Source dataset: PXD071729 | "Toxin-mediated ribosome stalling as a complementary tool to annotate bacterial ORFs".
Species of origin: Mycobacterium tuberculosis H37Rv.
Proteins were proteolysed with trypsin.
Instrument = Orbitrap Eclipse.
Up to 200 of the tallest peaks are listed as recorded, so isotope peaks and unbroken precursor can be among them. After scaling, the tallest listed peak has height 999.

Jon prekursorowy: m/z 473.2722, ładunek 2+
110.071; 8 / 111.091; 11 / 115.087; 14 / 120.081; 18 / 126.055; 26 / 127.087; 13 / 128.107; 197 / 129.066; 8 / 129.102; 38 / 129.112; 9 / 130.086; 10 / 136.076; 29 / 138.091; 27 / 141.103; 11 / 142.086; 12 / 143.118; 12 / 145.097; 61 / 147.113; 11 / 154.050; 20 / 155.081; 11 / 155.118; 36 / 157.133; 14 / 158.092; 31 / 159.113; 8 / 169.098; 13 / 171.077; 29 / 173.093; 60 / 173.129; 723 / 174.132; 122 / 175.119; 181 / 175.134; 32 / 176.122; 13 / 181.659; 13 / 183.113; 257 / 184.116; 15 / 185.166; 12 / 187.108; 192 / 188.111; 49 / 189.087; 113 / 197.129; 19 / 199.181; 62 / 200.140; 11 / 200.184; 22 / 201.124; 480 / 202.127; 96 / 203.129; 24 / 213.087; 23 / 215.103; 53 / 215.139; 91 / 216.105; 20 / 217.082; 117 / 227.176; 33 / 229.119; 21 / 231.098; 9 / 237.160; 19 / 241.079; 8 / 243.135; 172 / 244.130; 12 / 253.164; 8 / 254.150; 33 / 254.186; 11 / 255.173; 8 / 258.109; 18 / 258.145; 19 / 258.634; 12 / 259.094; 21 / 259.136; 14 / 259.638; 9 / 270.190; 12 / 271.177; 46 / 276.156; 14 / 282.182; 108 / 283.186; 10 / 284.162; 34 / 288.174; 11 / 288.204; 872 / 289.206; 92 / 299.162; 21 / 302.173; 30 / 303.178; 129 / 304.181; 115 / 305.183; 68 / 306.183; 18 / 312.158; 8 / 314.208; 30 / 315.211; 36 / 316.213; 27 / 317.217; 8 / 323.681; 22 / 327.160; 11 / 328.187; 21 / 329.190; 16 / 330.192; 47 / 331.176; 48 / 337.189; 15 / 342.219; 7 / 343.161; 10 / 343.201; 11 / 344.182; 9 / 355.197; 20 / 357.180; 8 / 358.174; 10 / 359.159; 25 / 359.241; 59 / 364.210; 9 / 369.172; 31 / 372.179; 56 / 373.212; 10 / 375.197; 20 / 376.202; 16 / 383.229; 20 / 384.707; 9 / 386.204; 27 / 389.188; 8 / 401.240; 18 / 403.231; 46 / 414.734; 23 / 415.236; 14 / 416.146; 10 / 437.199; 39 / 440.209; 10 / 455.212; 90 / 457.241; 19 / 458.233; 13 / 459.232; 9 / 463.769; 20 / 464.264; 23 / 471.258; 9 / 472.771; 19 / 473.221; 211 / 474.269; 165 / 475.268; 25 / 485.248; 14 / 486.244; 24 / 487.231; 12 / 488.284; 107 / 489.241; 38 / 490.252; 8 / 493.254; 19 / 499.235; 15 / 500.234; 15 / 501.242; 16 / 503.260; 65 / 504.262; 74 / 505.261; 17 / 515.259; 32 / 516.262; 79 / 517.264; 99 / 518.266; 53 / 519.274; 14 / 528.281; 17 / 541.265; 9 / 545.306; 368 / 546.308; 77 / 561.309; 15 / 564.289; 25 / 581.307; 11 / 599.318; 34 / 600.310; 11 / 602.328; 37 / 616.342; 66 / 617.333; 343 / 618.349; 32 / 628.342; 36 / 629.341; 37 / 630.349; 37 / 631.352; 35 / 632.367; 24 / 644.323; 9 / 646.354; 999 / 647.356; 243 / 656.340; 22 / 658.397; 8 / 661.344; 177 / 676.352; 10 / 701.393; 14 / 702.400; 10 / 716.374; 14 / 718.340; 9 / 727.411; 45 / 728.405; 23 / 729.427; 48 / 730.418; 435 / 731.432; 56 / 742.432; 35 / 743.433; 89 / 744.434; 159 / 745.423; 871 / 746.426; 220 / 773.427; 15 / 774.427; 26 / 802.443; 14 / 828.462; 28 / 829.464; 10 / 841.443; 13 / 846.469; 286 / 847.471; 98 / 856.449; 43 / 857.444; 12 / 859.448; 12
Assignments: [(646.354, "y6"), (288.204, "y2"), (745.423, "y7"), (173.129, "a2"), (201.124, "b2"), (545.306, "y5"), (846.469, "y8"), (183.113, "b2-18"), (647.356, "y6 13C"), (746.426, "y7 13C"), (175.119, "y1"), (174.132, "a2 13C"), (282.182, "b3-18"), (847.471, "y8 13C"), (202.127, "b2 13C"), (289.206, "y2 13C"), (546.308, "y5 13C"), (145.097, "TA-28 internal"), (173.093, "TA internal"), (271.177, "y2-17"), (403.231, "y3"), (727.411, "y7-18"), (628.342, "y6-18"), (284.162, "TVT-18 internal"), (175.134, "a2 13C2"), (158.092, "y1-17"), (302.173, "TVT internal"), (828.462, "y8-18"), (386.204, "y3-17"), (359.159, "TAAD internal"), (203.129, "b2 13C2"), (414.734, "y8-18(2+)"), (464.264, "precursor-18(2+)"), (323.681, "y6(2+)"), (229.119, "DL internal"), (383.229, "b4-18"), (457.241, "y4-17"), (258.109, "AAD internal"), (401.240, "b4"), (528.281, "y5-17"), (184.116, "b2-18 13C"), (415.236, "y8-18(2+) 13C"), (176.122, "y1 13C"), (244.130, "TAA internal"), (155.081, "TA-18 internal"), (343.201, "VTAA internal"), (829.464, "y8-18 13C"), (373.212, "y7(2+)"), (283.186, "b3-18 13C"), (364.210, "y7-18(2+)")]
Interpretation: VTVTAADLR
Match confidence: 99%
Molecular formula: C40H72N12O14 | Mass error: +0.8 ppm | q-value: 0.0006 | Source protein: Antitoxin VapB2 (vapB2, O07227) | Organism: Mycobacterium tuberculosis | Order not fixed by the main ion series: none